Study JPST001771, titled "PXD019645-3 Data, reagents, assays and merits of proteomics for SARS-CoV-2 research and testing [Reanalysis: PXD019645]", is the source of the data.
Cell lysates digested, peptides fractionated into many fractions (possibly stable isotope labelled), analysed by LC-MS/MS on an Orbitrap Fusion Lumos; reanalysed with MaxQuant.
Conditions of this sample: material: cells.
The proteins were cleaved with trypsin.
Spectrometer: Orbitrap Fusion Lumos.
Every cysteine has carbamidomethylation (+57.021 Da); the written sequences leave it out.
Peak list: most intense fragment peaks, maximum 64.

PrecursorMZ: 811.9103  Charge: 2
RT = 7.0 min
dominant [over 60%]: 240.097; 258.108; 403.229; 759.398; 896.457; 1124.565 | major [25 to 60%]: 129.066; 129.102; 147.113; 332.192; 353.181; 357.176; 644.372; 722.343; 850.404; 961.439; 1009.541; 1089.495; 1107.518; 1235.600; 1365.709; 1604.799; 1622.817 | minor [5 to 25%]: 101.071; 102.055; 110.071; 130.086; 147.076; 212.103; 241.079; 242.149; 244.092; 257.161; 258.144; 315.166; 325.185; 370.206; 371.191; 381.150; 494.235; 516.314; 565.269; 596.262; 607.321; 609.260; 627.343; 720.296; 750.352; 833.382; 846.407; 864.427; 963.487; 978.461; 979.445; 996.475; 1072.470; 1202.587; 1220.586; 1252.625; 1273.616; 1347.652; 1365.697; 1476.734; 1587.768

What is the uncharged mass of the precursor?
Neutral mass = 2 × (m/z − 1.00728) = 1621.806 Da.

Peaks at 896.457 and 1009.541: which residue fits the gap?
A gap of 113.084 fits leucine or isoleucine (L/I), residue mass 113.084.

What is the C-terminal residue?
K, that is, lysine.

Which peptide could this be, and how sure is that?
EQLQDLHDQIAGQK (firm, 99%)

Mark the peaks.
101.07  immonium Q
102.06  a1+
110.07  immonium H
129.07  int(AG)
129.10  y1-H2O+
130.09  y1-NH3+
147.11  y1+
240.10  b2-H2O+
241.08  b2-NH3+
242.15  int(QL)
244.09  int(QD)
257.16  y2-H2O+
258.11  b2+
258.14  y2-NH3+
315.17  y3-NH3+
332.19  y3+
353.18  b3-H2O+
357.18  int(LQD)
370.21  int(QLQ)
371.19  b3+
381.15  int(HDQ)
403.23  y4+
494.24  int(QDLH)
516.31  y5+
596.26  b5-H2O+
627.34  y6-NH3+
644.37  y6+
759.40  y7+
846.41  b7-H2O+
864.43  b7+
896.46  y8+
961.44  b8-H2O+
979.45  b8+
1009.54  y9+
1089.50  b9-H2O+
1124.57  y10+
1202.59  b10-H2O+
1220.59  b10+
1235.60  y11-NH3+
1252.63  y11+
1273.62  b11-H2O+
1365.71  y12+
1622.82  p+

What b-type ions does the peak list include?
b2, b3, b7, b8 and b10.